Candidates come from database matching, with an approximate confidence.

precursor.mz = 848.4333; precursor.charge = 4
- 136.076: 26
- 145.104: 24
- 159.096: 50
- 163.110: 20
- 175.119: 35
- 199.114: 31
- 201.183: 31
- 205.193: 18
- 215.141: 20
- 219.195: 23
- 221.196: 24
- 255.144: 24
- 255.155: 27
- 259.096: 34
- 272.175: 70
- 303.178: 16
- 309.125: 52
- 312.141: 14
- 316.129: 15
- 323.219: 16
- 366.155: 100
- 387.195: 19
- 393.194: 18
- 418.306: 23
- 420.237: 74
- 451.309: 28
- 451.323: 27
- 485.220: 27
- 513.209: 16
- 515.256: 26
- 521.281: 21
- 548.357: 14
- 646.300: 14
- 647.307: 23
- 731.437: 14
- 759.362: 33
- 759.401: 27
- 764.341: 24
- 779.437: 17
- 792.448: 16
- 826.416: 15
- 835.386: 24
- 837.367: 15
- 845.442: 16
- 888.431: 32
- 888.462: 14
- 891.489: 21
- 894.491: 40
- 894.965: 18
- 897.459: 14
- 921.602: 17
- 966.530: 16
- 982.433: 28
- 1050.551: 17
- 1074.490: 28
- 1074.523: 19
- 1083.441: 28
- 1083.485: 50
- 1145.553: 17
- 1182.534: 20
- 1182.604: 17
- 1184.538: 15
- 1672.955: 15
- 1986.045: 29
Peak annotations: y1 at 175.119, y2 at 272.175, y4 at 515.256, y5 at 646.300, y7 at 888.431, y8 at 1074.490, y9 at 1145.553, b1 at 420.237, b2 at 521.281, b5 at 792.448, b10 at 1672.955, b11 2+ at 894.491, b13 at 1986.045, y2-NH3 at 255.144, Imm-Y at 136.076
Sequence: [iTRAQ8plex]-N[Deamidated]TITGVAYK[iTRAQ8plex]DDPTIFAWELMNEPR
Confidence: secure
Not ruled out: none in contention
Modifications: an iTRAQ 8-plex tag on the N-terminus, deamidation on N1 and an iTRAQ 8-plex tag on K9
Calculated mass: 3389.7427 Da
Bond coverage: 13 of 23
Observed mass: 3389.704 Da

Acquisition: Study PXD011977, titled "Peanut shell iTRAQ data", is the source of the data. The specimen is from Arachis hypogaea. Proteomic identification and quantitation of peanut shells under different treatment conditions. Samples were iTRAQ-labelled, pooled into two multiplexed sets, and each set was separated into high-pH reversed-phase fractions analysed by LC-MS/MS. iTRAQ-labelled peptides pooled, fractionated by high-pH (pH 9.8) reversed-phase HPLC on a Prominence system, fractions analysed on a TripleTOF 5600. Sample conditions: run type: fraction series; material: shell; extract: high-pH reversed-phase peptide fraction; itraq channels: mixed treatment conditions. Protease: trypsin. Mass spectrometer used: TripleTOF 5600.